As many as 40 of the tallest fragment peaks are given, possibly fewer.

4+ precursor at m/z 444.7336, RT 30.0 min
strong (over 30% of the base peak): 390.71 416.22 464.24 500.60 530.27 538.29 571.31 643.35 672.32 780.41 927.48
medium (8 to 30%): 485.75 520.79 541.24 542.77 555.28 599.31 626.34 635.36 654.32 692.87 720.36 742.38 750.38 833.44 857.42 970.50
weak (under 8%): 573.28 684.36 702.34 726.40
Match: YLDDKTIFHLNPSGR, near certain, 99%
Modifications: none | Intensity explained: 73% | Stretches of unproven order: P12-R15
Labelled peaks:
- 416.22: y(4)
- 530.27: y(5)
- 643.35: y(6)
- 780.41: y(7)
- 390.71: y(7)²⁺
- 927.48: y(8)
- 464.24: y(8)²⁺
- 520.79: y(9)²⁺
- 571.31: y(10)²⁺
- 635.36: y(11)²⁺
- 692.87: y(12)²⁺
- 750.38: y(13)²⁺
- 500.60: y(13)³⁺
- 538.29: y(14)³⁺
- 684.36: y(12)-NH3²⁺

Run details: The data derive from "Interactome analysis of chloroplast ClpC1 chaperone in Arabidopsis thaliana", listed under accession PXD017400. Species: Arabidopsis thaliana. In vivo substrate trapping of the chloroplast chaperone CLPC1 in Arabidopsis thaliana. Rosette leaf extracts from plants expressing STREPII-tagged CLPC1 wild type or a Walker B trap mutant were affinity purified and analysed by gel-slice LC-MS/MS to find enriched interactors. Experimental condition: material: rosette leaf, StrepTactin affinity eluate. Cleaved with trypsin. The data come from Q Exactive.